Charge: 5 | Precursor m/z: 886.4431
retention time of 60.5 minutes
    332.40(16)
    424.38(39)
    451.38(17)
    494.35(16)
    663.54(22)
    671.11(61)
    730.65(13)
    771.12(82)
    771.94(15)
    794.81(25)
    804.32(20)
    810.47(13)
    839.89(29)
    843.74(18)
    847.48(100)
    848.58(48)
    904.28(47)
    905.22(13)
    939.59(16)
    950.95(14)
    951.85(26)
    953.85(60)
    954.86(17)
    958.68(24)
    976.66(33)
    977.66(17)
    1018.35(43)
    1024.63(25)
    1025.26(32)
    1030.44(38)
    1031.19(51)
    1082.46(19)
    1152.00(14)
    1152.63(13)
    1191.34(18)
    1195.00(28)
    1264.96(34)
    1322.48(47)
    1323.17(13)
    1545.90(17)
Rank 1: [iTRAQ8plex]-LVLNRNPANYFAEVEQM[Oxidation]AFDPSNM[Oxidation]PPGIEPSPDK[iTRAQ8plex] - 0.90
Chemical formula: C182[13C]14H303N49[15N]2O61S2
Theoretical neutral mass: 4427.2027 Da
Explained intensity: 62%
Bond coverage: 15 of 33
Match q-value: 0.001
Stretches of unproven order: L1-Y10, M17-A18, P21-M24, P25-I28, P30-S31, P32-D33
Identified fragments:
    332.40(16) (y(3)++)
    424.38(39) (y(5)++)
    451.38(17) (y(1))
    494.35(16) (?)
    663.54(22) (y(3))
    671.11(61) (y(10)++)
    730.65(13) (b(10)++)
    771.12(82) (?)
    771.94(15) (?)
    794.81(25) (?)
    804.32(20) (b(11)++)
    810.47(13) (?)
    839.89(29) (b(12)++)
    843.74(18) (?)
    847.48(100) (y(5))
    848.58(48) (y(5) isotope)
    904.28(47) (b(13)++)
    905.22(13) (?)
    939.59(16) (?)
    950.95(14) (y(15)++)
    951.85(26) (?)
    953.85(60) (b(14)++)
    954.86(17) (?)
    958.68(24) (y(6)-H2O)
    976.66(33) (y(6))
    977.66(17) (y(6) isotope)
    1018.35(43) (b(15)++)
    1024.63(25) (y(16)++)
    1025.26(32) (?)
    1030.44(38) (?)
    1031.19(51) (?)
    1082.46(19) (b(16)++)
    1152.00(14) (?)
    1152.63(13) (?)
    1191.34(18) (b(18)++)
    1195.00(28) (?)
    1264.96(34) (b(19)++)
    1322.48(47) (b(20)++)
    1323.17(13) (?)
    1545.90(17) (?)

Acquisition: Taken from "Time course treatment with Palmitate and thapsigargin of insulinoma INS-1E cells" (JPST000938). The material is from Rattus rattus. Proteins were proteolysed with trypsin. Fragment spectra were generated by CID and measured on LTQ Orbitrap Velos. Fragment m/z values are accurate only to about 0.5.